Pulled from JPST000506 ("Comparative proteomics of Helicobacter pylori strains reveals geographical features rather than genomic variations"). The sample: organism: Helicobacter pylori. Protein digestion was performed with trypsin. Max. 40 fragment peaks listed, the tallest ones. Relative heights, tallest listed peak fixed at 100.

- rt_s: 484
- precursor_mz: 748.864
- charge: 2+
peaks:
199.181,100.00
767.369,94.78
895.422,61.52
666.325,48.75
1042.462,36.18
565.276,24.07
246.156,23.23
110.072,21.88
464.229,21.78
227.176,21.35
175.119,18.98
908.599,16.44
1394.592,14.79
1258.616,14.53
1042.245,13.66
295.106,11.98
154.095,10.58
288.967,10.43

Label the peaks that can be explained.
{"175.119": "y1+", "246.156": "y2+", "464.229": "y4+", "565.276": "y5+", "666.325": "y6+", "767.369": "y7+", "895.422": "y8+", "1042.462": "y9+", "227.176": "b2+", "1258.616": "b12-CH4SO+", "199.181": "a2+"}

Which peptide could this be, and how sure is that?
1. ILNNM[Oxidation]QTTTSMAR (confidence 0.99)